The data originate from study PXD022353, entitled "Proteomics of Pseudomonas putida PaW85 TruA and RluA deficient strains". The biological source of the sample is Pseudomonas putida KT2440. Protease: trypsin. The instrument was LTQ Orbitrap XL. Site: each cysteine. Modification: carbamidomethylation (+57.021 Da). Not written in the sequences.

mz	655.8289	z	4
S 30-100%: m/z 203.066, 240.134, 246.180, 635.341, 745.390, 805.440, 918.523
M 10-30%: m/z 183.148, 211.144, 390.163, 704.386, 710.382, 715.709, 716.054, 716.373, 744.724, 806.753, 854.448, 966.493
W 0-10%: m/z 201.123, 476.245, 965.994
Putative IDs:
- SDWSTLSHTADMLEKLGIPYEVK (0.90)
Elemental formula: C117H182N28O38S
Calculated monoisotopic mass: 2619.2891 Da
Intensity explained: 72%
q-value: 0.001
From protein: N5-carboxyaminoimidazole ribonucleotide mutase (purE, Q88C47)
Organism: Pseudomonas putida
Order taken from the database: S1-D2, T5-L6, S7-K15, G17-I18, P19-E21, V22-K23
Assignments:
- 246.18: y2
- 635.34: y5
- 805.44: y7
- 918.52: y8
- 965.99: y17++
- 715.71: y19+++
- 744.72: y20+++
- 806.75: y21+++
- 203.07: b2
- 183.15: internal-IP-CO
- 201.12: internal-LS
- 211.14: internal-IP
- 390.16: internal-PYE
- 966.49: y17++ iso1